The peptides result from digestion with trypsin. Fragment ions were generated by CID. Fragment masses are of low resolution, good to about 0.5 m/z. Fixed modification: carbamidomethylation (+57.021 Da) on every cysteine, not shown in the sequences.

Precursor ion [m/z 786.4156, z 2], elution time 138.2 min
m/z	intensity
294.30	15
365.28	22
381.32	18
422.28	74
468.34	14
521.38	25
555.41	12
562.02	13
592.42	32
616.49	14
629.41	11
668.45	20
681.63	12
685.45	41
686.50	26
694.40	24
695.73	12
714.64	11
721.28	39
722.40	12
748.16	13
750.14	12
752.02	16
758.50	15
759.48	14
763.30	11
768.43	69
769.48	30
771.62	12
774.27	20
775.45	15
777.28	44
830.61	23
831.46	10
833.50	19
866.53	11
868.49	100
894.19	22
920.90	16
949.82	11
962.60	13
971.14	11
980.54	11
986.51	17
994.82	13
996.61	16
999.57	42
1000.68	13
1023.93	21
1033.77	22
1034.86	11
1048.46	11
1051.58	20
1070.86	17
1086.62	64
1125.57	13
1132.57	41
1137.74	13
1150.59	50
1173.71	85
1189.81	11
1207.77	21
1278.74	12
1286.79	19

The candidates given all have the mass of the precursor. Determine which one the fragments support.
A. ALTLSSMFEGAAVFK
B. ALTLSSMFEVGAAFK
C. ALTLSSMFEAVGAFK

The answer is C, ALTLSSMFEAVGAFK.

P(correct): 90%
Peak labels: y2 294.30; y3 365.28; y4 422.28; y5 521.38; y6 592.42; y7 721.28; y8 868.49; y9 999.57; y10 1086.62; y11 1173.71; y12 1286.79; y13²⁺ 694.40; b9 980.54; b10 1051.58; b11 1150.59; b12 1207.77; b13 1278.74; b4-H2O 381.32; b5-H2O 468.34; b6-H2O 555.41; b8-H2O 833.50; b9-H2O 962.60; b11-H2O 1132.57; precursor-H2O²⁺ 777.28; y7 isotope 722.40; y9 isotope 1000.68